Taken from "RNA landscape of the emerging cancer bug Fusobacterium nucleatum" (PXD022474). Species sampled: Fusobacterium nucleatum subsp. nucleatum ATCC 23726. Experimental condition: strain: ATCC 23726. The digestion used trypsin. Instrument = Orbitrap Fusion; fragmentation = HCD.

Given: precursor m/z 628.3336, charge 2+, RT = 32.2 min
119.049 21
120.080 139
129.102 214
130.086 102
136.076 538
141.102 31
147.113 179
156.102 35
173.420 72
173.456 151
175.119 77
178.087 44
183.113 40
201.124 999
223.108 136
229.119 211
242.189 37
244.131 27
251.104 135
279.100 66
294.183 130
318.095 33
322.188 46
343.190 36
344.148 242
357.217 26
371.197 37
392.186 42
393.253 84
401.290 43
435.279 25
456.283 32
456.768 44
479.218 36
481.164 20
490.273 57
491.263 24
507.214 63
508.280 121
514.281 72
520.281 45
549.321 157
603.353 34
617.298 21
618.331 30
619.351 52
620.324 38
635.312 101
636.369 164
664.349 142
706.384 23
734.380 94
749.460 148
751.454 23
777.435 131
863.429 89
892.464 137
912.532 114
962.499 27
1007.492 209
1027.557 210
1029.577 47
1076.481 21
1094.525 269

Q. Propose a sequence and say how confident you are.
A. {"DIDYLKDVFK": "very high"}

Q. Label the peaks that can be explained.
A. 201.124 = a2+ | 136.076 = imm. Y | 344.148 = b3+ | 129.102 = y1-H2O+ | 229.119 = b2+ | 1027.557 = y8+ | 147.113 = y1+ | 636.369 = y5+ | 749.460 = y6+ | 120.080 = imm. F | 294.183 = y2+ | 508.280 = y4+ | 912.532 = y7+ | 130.086 = y1-NH3+ | 863.429 = b7+ | 393.253 = y3+ | 514.281 = y8++ | 279.100 = internal DY | 507.214 = b4+ | 490.273 = y4-H2O+ | 619.351 = y5-NH3+ | 520.281 = internal DYLK | 456.768 = y7++ | 392.186 = internal IDY | 242.189 = internal LK | 479.218 = a4+ | 456.283 = internal LKDV | 962.499 = b8+ | 244.131 = internal KD | 357.217 = internal LKD | 491.263 = y4-NH3+
Likely interfering peptide: YSDDLDNLFR (2+, m/z 629.29): 175.119 = y1+ | 251.104 = b2+ | 322.188 = y2+ | 435.279 = y3+ | 481.164 = b4+ | 549.321 = y4+ | 664.349 = y5+ | 777.435 = y6+ | 892.464 = y7+ | 1007.492 = y8+ | 1094.525 = y9+